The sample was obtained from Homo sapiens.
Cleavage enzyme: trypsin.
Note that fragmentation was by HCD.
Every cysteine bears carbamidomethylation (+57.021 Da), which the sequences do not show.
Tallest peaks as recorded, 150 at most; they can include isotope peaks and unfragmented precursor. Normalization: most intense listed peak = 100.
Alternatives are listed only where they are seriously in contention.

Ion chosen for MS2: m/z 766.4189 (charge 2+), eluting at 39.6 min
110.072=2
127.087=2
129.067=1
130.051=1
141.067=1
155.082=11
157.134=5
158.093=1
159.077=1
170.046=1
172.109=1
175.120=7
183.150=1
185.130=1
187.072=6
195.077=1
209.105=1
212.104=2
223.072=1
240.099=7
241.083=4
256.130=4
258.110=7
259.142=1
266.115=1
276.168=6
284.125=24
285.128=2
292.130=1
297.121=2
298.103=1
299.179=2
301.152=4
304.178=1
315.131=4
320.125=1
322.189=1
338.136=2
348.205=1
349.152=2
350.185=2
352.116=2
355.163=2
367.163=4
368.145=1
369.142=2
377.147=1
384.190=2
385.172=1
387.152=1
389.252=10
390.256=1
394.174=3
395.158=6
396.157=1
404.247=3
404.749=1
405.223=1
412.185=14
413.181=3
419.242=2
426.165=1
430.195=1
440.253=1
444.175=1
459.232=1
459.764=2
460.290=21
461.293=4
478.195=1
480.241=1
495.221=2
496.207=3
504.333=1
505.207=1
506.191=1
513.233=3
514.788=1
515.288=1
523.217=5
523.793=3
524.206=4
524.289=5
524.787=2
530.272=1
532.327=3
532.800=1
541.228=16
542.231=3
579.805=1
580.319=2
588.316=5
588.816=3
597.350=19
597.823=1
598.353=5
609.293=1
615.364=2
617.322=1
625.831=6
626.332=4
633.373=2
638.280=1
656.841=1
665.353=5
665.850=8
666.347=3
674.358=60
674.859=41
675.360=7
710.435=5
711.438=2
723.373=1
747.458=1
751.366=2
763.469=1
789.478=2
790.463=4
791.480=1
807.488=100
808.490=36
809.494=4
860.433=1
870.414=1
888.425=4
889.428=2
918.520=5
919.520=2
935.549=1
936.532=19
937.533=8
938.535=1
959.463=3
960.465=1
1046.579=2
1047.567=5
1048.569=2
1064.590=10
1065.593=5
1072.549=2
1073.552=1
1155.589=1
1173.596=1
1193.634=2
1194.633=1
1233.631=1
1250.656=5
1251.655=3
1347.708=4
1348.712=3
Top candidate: ALPGEQQ[Deamidated]PLHALTR
Reliability: high, 90%
Competing matches: ALPGEQ[Deamidated]QPLHALTR - very low, 5%
Modifications: deamidation on Q7; Chemical formula: C67H110N20O21; Share of listed intensity explained: 85%; Organism: Homo sapiens
Peak assignments, assuming the first:
| m/z | ion |
|---|---|
| 110.07 | imm H |
| 127.09 | internal-PG-CO |
| 155.08 | internal-PG |
| 157.13 | a2+ |
| 158.09 | y1-NH3+ |
| 159.08 | internal-GE-CO |
| 175.12 | y1+ |
| 185.13 | b2+ |
| 187.07 | internal-GE |
| 209.11 | internal-HA |
| 240.10 | internal-EQ-H2O |
| 258.11 | internal-EQ |
| 259.14 | y2-NH3+ |
| 266.12 | internal-PGE-H2O |
| 276.17 | y2+ |
| 284.13 | internal-PGE |
| 285.13 | internal-PGE M+1 |
| 297.12 | internal-GEQ-H2O |
| 315.13 | internal-GEQ |
| 322.19 | internal-LHA |
| 348.21 | internal-PLH |
| 355.16 | internal-QQ[Deamidated]P |
| 369.14 | internal-EQQ[Deamidated]-H2O |
| 387.15 | internal-EQQ[Deamidated] |
| 389.25 | y3+ |
| 390.26 | y3+ M+1 |
| 404.25 | y7++ |
| 404.75 | y7++ M+1 |
| 412.19 | internal-PGEQ |
| 419.24 | internal-PLHA |
| 444.18 | internal-GEQQ[Deamidated] |
| 459.76 | y8-H2O++ |
| 460.29 | y4+ |
| 461.29 | y4+ M+1 |
| 523.79 | y9-H2O++ |
| 524.29 | y9-NH3++ |
| 524.79 | y9-NH3++ M+1 |
| 532.33 | internal-PLHAL |
| 532.80 | y9++ |
| 541.23 | internal-PGEQQ[Deamidated] |
| 542.23 | internal-PGEQQ[Deamidated] M+1 |
| 580.32 | y5-NH3+ |
| 588.32 | y10-H2O++ |
| 588.82 | y10-H2O++ M+1 |
| 597.35 | y5+ |
| 598.35 | y5+ M+1 |
| 617.32 | y11-NH3++ |
| 625.83 | y11++ |
| 626.33 | y11++ M+1 |
| 633.37 | internal-PLHALT |
| 638.28 | internal-PGEQQ[Deamidated]P |
| 665.35 | y12-H2O++ |
| 665.85 | y12-NH3++ |
| 666.35 | y12-NH3++ M+1 |
| 674.36 | y12++ |
| 674.86 | y12++ M+1 |
| 675.36 | y12++ M+2 |
| 710.44 | y6+ |
| 711.44 | y6+ M+1 |
| 789.48 | y7-H2O+ |
| 790.46 | y7-NH3+ |
| 807.49 | y7+ |
| 808.49 | y7+ M+1 |
| 809.49 | y7+ M+2 |
| 918.52 | y8-H2O+ |
| 919.52 | y8-H2O+ M+1 |
| 936.53 | y8+ |
| 937.53 | y8+ M+1 |
| 938.54 | y8+ M+2 |
| 1046.58 | y9-H2O+ |
| 1047.57 | y9-NH3+ |
| 1048.57 | y9-NH3+ M+1 |
| 1064.59 | y9+ |
| 1065.59 | y9+ M+1 |
| 1072.55 | b10+ |
| 1073.55 | b10+ M+1 |
| 1193.63 | y10+ |
| 1194.63 | y10+ M+1 |
| 1233.63 | y11-NH3+ |
| 1250.66 | y11+ |
| 1251.66 | y11+ M+1 |
| 1347.71 | y12+ |
| 1348.71 | y12+ M+1 |